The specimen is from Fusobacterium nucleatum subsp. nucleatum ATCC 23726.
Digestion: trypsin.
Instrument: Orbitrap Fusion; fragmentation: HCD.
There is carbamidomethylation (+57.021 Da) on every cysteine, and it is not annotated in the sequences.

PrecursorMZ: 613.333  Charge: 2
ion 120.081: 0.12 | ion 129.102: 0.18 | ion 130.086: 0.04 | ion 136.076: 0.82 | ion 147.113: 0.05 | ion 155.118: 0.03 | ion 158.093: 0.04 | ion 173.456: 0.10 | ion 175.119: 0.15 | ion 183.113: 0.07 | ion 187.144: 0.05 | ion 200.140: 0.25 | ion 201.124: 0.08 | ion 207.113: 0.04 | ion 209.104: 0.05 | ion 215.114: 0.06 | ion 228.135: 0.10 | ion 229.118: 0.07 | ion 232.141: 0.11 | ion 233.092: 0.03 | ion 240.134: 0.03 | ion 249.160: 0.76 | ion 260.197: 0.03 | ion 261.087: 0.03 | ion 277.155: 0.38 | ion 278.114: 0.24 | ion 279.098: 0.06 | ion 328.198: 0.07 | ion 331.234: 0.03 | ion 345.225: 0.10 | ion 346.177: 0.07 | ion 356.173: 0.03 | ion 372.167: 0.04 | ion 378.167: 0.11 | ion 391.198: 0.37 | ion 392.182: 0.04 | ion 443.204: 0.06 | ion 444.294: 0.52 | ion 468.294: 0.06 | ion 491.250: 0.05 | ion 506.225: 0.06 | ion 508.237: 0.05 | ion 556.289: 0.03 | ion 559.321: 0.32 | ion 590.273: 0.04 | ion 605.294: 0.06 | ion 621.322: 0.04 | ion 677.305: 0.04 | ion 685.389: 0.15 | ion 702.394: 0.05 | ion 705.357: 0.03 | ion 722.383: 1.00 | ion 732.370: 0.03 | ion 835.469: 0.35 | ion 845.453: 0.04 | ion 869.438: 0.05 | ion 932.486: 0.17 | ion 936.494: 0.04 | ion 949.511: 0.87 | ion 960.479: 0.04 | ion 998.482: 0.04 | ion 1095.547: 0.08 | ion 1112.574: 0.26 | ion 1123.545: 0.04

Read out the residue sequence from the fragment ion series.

Neutral mass 1224.651 Da (precursor m/z 613.333, 2+).

The y ions, taken from the C-terminus, build up from water plus a proton (19.018):
y1 175.119: +156.101 = R
y2 232.141: +57.022 = G
y3 345.225: +113.084 = L/I
y4 444.294: +99.069 = V
y5 559.321: +115.027 = D
y6 722.383: +163.062 = Y
y7 835.469: +113.086 = L/I
y8 949.511: +114.042 = N
y9 1112.574: +163.063 = Y
Gap from the last y ion to MH+: 113.08 = L/I

b ladder from the N-terminus, baseline proton = 1.007:
b2 277.155: +276.148 = a gap (could be L/I + Y, in either order)
b3 391.198: +114.043 = N

The spectrum matches IYNIYDVIGR, whose calculated mass is 1224.650 Da. Note that the steps do not separate L from I.

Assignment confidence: 99%
Assigned peaks: 175.119: y1 +R | 232.141: y2 +G | 345.225: y3 +I | 444.294: y4 +V | 559.321: y5 +D | 722.383: y6 +Y | 835.469: y7 +I | 949.511: y8 +N | 1112.574: y9 +Y | 277.155: b2 +IY | 391.198: b3 +N | 158.093: y1-NH3 | 215.114: y2-NH3 | 328.198: y3-NH3 | 705.357: y6-NH3 | 932.486: y8-NH3 | 1095.547: y9-NH3 | 249.160: a2 | 200.140: int NI-CO | 228.135: int NI | 278.114: int YN | 279.098: int YD | 378.167: int YDV | 392.182: int IYD | 491.250: int IYDV | 506.225: int NIYD | 136.076: immonium Y
Probably mixed in: KIGSIADITSFSFHAIK/3 at m/z 612.34, with 147.113: y1 | 260.197: y2 | 331.234: y3 | 468.294: y4 | 685.389: b7 | 702.394: y6 | 936.494: y8